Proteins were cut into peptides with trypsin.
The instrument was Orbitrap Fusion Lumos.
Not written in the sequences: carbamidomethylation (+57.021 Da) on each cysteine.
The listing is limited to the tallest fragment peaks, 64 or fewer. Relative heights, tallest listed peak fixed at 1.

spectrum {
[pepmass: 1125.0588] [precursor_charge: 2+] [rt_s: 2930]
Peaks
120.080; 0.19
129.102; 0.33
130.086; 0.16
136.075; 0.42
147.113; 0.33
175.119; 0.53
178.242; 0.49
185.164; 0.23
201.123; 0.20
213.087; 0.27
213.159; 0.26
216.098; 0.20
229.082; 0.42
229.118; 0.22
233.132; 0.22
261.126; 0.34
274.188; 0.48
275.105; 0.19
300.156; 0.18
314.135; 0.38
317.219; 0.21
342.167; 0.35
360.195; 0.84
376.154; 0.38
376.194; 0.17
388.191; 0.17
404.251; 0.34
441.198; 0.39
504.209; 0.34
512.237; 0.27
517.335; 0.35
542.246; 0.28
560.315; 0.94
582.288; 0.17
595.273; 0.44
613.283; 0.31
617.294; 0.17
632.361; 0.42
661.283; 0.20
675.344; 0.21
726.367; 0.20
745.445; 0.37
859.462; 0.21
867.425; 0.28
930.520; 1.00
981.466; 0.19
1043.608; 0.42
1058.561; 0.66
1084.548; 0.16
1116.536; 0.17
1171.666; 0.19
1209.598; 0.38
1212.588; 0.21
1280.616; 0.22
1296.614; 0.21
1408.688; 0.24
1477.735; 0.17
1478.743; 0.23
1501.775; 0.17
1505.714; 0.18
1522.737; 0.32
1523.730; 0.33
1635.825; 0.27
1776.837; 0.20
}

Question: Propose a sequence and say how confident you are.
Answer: LVM(+15.99)LDCSENQLGQLDLSGLK
Assignment confidence: secure, 99%

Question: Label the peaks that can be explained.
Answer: 129.10 -> y1-H2O | 130.09 -> y1-NH3 | 147.11 -> y1 | 185.16 -> a2 | 213.16 -> b2 | 317.22 -> y3 | 360.20 -> b3 | 376.15 -> internal M(+15.99)LD | 404.25 -> y4 | 517.34 -> y5 | 632.36 -> y6 | 745.45 -> y7 | 930.52 -> y9 | 1043.61 -> y10 | 1116.54 -> p-NH3^2 | 1171.67 -> y11 | 1501.78 -> y14 | 1776.84 -> y16

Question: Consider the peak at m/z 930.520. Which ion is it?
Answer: The peak at m/z 930.520 comes from y9, that is, the last 9 residues (GQLDLSGLK), charge 1+.

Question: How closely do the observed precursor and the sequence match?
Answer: Theory gives m/z 1125.0612; the error is then -2.2 ppm.